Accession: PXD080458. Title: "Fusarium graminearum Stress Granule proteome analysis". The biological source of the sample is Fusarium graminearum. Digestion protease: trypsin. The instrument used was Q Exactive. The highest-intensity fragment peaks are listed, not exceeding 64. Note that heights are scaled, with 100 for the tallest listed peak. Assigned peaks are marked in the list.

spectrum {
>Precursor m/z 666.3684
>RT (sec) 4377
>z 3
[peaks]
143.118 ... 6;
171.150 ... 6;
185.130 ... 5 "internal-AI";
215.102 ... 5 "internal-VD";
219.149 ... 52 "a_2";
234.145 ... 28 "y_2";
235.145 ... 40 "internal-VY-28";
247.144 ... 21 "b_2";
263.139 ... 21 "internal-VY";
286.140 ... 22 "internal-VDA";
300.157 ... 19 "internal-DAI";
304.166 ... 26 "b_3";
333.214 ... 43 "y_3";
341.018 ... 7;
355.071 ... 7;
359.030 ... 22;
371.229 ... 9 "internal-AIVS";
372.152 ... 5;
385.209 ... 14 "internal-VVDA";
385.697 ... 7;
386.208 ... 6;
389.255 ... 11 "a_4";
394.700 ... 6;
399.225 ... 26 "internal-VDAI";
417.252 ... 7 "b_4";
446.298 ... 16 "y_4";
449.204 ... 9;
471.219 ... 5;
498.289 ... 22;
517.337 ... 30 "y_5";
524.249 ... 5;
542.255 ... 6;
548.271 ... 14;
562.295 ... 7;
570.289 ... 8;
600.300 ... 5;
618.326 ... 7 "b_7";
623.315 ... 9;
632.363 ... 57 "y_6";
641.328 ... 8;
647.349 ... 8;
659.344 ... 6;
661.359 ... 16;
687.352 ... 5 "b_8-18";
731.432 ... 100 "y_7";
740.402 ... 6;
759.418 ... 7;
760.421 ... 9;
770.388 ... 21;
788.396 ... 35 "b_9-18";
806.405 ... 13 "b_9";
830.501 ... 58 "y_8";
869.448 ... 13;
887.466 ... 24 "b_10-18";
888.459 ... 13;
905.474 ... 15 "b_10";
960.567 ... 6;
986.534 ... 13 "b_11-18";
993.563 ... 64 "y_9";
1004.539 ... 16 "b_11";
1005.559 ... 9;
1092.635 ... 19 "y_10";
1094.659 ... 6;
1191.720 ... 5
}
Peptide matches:
  FVGIGSGSTVVYVVDAIVSK: almost certain, 99%
Explained intensity: 73%
Bonds covered: 14 of 19
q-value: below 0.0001
From protein: Ribose-5-phosphate isomerase (FUG_LOCUS477669, A0A4U9ES73)
Protein's organism: Gibberella zeae
Measured neutral mass: 1996.083 Da
Order not shown by the fragments: F1-V2, G5-G7, S8-T9, S19-K20